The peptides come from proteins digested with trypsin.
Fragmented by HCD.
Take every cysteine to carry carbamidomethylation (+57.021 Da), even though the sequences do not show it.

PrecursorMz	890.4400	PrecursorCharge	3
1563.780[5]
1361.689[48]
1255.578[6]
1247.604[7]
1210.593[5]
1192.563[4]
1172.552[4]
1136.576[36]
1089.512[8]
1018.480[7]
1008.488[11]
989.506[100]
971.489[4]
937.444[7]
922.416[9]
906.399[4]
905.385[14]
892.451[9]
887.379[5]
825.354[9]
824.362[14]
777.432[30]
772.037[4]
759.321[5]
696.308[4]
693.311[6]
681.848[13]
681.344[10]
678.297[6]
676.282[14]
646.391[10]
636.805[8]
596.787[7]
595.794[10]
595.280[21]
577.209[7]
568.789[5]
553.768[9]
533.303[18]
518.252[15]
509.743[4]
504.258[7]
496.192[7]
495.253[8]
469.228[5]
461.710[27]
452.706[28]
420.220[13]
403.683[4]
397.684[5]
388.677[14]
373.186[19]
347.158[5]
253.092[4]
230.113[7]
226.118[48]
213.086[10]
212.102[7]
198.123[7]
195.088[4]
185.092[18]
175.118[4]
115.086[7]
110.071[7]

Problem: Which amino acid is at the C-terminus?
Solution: It is arginine (R).

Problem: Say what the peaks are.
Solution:
989.506,y9
1361.689,y12
226.118,PQ internal
1136.576,y10
777.432,y7
452.706,b8-18(2+)
461.710,b8(2+)
595.280,b11-18(2+)
373.186,PQF internal
533.303,y5
185.092,PD-28 internal
518.252,b9(2+)
388.677,b7-18(2+)
905.385,b8-17
676.282,b6-17
420.220,y4
681.848,y12(2+) isotope
681.344,y12(2+)
213.086,PD internal
646.391,y6
922.416,b8
553.768,b10(2+)
892.451,y8
1089.512,b10-17
495.253,y9(2+)
110.071,Imm-H
230.113,TQ internal
1018.480,b9-17
577.209,b5-17
198.123,PQ-28 internal
212.102,TQ-18 internal
1247.604,y11-17
693.311,b6
397.684,b7(2+)
568.789,y10(2+)
1563.780,y14
347.158,b6(2+)
509.743,b9-17(2+)
175.118,y1
971.489,y9-18

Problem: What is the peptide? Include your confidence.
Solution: {"[+42.0106]-GHNGWVTQIATTPQFPDMILSASR": "99%"}

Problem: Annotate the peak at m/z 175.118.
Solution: That peak, m/z 175.118, is y1: the last residue (R), charge 1+.

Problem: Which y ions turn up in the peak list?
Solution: y1, y4, y5, y6, y7, y8, y9, y10, y12 and y14.